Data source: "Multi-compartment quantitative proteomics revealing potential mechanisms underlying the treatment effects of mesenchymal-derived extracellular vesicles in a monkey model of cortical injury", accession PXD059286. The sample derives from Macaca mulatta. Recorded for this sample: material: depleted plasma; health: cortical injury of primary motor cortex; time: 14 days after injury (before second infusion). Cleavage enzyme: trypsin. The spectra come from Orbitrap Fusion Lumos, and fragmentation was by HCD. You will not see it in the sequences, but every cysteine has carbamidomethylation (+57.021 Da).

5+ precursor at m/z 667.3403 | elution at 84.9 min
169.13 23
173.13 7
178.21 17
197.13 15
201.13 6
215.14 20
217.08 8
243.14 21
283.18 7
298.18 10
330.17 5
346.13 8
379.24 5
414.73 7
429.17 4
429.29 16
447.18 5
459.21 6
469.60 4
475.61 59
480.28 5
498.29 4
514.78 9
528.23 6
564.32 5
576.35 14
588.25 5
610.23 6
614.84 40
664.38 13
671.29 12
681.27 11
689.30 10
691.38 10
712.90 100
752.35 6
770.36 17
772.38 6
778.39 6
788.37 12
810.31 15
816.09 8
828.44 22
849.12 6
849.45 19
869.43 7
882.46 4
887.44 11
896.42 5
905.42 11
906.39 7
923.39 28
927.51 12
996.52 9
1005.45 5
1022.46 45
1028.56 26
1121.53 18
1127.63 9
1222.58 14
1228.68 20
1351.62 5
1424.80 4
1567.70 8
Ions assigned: {"429.29": "y4", "576.35": "y5 +F", "691.38": "y6 +D", "828.44": "y7 +H", "414.73": "y7(2+)", "927.51": "y8 +V", "1028.56": "y9 +T", "514.78": "y9(2+)", "1127.63": "y10 +V", "564.32": "y10(2+)", "1228.68": "y11 +T", "614.84": "y11(2+)", "664.38": "y12(2+) +V", "1424.80": "y13 +P", "712.90": "y13(2+)", "475.61": "y13(3+)", "778.39": "y22(3+)", "816.09": "y23(3+) +L", "849.12": "y24(3+) +V", "243.14": "b2 +LE", "330.17": "b3 +S", "459.21": "b4 +E", "588.25": "b5 +E", "689.30": "b6 +T", "788.37": "b7 +V", "887.44": "b8 +V", "905.42": "b17(2+)", "671.29": "b6-18", "770.36": "b7-18", "869.43": "b8-18", "896.42": "b17-18(2+)", "215.14": "a2", "169.13": "int(VP-28)", "173.13": "int(TV-28)", "197.13": "int(VP)", "201.13": "int(TV)", "217.08": "int(ES)", "283.18": "int(PGK)", "298.18": "int(PVT)", "346.13": "int(ESE)", "447.18": "int(SEET)", "498.29": "int(PVTVT)"}
First choice: LESEETVVLEAHDANGDVPVTVTVHDFPGKK
Est. probability: 0.99
Modifications: none
Theoretical neutral mass: 3331.6572 Da
Matched intensity: 71%
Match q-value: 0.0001
Precursor neutral mass: 3331.665 Da
Order not fixed by the main ion series: L1-E2, E10-D17, P28-K31